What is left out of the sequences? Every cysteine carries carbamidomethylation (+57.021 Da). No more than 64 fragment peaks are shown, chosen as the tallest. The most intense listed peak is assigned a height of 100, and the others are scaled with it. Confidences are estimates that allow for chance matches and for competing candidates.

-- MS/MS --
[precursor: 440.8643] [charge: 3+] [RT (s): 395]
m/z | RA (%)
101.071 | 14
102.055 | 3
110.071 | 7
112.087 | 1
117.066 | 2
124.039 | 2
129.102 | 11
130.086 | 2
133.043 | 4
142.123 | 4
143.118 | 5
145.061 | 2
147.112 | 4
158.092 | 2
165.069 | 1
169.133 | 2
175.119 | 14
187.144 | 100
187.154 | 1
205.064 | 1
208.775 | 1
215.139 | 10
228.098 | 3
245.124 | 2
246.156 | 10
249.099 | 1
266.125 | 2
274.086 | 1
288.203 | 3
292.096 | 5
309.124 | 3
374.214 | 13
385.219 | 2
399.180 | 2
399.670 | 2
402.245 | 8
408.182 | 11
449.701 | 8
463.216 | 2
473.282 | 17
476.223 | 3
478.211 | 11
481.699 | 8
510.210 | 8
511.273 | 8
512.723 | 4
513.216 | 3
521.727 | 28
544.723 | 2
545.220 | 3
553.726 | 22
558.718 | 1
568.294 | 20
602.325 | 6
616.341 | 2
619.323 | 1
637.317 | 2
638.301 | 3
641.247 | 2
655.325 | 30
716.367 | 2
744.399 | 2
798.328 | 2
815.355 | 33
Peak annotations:
175.119,y1 +R
246.156,y2 +A
374.214,y3 +Q
511.273,y4 +H
568.294,y5 +G
655.325,y6 +S
815.355,y7 +C
408.182,y7++
481.699,y8++ +M(ox)
510.210,y9++ +G
553.726,y10++ +S
215.139,b2 +TL
158.092,y1-NH3
637.317,y6-H2O
638.301,y6-NH3
798.328,y7-NH3
399.180,y7-H2O++
399.670,y7-NH3++
449.701,y8-CH4SO++
478.211,y9-CH4SO++
521.727,y10-CH4SO++
544.723,y10-H2O++
187.144,a2
117.066,internal-SG-CO
145.061,internal-SG
205.064,internal-GM(ox)
266.125,internal-HQ
274.086,internal-SGM(ox)-H2O
292.096,internal-SGM(ox)
101.071,Q immonium
110.071,H immonium
112.087,R-NH3 immonium
133.043,C(cam) immonium
545.220,y10-H2O++ iso1
Possible peptides:
- TLSGM(ox)CSGHQAR 0.99
Modifications: oxidation on M5
Chemical formula: C50H85N19O19S2
Cleavages seen: 10 of 11
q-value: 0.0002
Observed mass: 1319.571 Da
Residues whose order the peaks leave open: T1-L2

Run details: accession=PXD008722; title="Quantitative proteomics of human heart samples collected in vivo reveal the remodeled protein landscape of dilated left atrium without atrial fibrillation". The sample was obtained from Homo sapiens. Sample details: material: right atrium biopsy; clinical group: mitral valve regurgitation; fraction: 11. Protease used: trypsin. The mass spectrometer used was Q Exactive, with HCD as the fragmentation method.